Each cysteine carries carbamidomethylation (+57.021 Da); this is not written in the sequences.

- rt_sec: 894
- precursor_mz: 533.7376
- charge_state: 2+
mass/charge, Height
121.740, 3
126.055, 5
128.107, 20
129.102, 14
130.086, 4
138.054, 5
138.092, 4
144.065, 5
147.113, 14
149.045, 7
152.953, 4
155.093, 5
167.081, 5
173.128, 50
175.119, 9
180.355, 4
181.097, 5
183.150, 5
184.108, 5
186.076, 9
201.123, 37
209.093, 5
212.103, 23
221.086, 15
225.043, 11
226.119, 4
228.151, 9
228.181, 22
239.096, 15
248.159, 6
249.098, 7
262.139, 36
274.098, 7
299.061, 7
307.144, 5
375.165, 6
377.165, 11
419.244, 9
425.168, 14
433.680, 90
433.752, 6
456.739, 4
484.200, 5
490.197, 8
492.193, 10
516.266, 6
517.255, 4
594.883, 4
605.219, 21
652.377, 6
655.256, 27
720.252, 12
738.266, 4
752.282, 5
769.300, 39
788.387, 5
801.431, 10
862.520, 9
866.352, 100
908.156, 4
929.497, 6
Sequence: VTPNYDDDK - 0.99
Chemical formula: C45H67N11O19
Matched intensity: 63%
Bond coverage: 8 of 8
Source protein: Fibronectin type-II domain-containing protein (A0A3Q2IDD1)
Location: 73-81
Observed mass: 1065.461 Da
Order not fixed by the main ion series: none
Peak identities:
866.352: y7
433.680: y7^2
173.128: a2
769.300: y6
201.123: b2
262.139: y2
655.256: y5
212.103: int PN
605.219: int PNYDD
425.168: y7-NH3^2
147.113: y1
129.102: y1-H2O
377.165: y3
492.193: y4
490.197: int PNYD
375.165: int PNY
184.108: int PN-CO
484.200: y8^2
130.086: y1-NH3

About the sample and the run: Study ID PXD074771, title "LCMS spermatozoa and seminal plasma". The specimen is from Equus caballus. Experimental condition: material: spermatozoa (semen pellet). Digestion was done with trypsin. How were the spectra acquired? On Q Exactive HF, using HCD.